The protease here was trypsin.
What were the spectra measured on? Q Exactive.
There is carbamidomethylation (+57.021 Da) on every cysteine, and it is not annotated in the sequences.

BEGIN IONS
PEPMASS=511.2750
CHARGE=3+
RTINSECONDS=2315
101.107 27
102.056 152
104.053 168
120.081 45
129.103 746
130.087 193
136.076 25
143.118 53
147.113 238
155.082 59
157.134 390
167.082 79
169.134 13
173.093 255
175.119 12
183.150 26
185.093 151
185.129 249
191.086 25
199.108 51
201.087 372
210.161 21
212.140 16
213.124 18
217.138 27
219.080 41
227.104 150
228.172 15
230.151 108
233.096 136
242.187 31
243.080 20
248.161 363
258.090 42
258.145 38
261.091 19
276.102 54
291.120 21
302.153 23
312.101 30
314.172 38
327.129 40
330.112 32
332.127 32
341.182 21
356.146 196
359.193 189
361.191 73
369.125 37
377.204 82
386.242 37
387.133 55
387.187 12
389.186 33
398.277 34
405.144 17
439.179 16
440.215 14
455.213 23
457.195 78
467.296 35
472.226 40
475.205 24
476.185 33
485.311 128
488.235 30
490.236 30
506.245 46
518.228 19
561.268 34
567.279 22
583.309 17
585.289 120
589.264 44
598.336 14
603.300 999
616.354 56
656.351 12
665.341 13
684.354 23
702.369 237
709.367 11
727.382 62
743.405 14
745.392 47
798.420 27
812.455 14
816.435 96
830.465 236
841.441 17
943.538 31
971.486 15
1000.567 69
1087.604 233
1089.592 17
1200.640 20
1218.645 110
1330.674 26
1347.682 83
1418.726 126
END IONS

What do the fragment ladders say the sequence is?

Precursor at m/z 511.2750 and 3+, hence neutral mass 1530.803 Da.

y ladder, starting at 19.018 for water plus a proton, read from the C-terminus:
y1 147.113: +128.095 = K
y2 248.161: +101.048 = T
y3 377.204: +129.043 = E
y4 506.245: +129.041 = E
y5 603.300: +97.055 = P
y6 702.369: +99.069 = V
y7 830.465: +128.096 = K
y8 943.538: +113.073 = L/I
y9 1000.567: +57.029 = G
y10 1087.604: +87.037 = S
y11 1218.645: +131.041 = M
y12 1347.682: +129.037 = E
y13 1418.726: +71.044 = A
From the final y ion to the whole peptide (MH+): 113.08 = L/I

Beginning at a proton (1.007), read the b ions from the N-terminus:
b2 185.129: +184.122 = a gap that may be A + L/I (this step gives no order)
b3 314.172: +129.043 = E
b? 589.264: +275.092 = a gap that may be M(+15.99) + Q (this step gives no order)

For the matched peptide, IAEMSGIKVPEETK, the calculated mass is 1530.796 Da. These steps cannot tell L from I.

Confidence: 99%
Fragment annotation: K immonium at 101.107, E immonium at 102.056, M immonium at 104.053, y1-H2O at 129.103, y1-NH3 at 130.087, y1 at 147.113, a2 at 157.134, internal AE-CO at 173.093, b2 at 185.129, internal MS-CO at 191.086, internal PE-CO at 199.108, internal AE at 201.087, internal MS at 219.080, internal PE at 227.104, internal KV at 228.172, y2-H2O at 230.151, internal EM-CO at 233.096, internal IK at 242.187, internal EM-H2O at 243.080, y2 at 248.161, internal MSG-H2O at 258.090, internal SGI at 258.145, internal EM at 261.091, internal MSG at 276.102, y5++ at 302.153, b3 at 314.172, internal AEM at 332.127, internal PEE at 356.146, y3-H2O at 359.193, y3 at 377.204, internal SGIK at 386.242, internal MSGI at 389.186, internal GIKV at 398.277, internal EMSG at 405.144, internal VPEE at 455.213, internal PEET at 457.195, y4-H2O at 488.235, y4 at 506.245, a6 at 561.268, y5-H2O at 585.289, b6 at 589.264, y5 at 603.300, y12-H2O++ at 665.341, y6-H2O at 684.354, y6 at 702.369, y7-H2O at 812.455, y7 at 830.465, y8 at 943.538, y9 at 1000.567, y10 at 1087.604, y11-H2O at 1200.640, y11 at 1218.645, y12-NH3 at 1330.674, y12 at 1347.682, y13 at 1418.726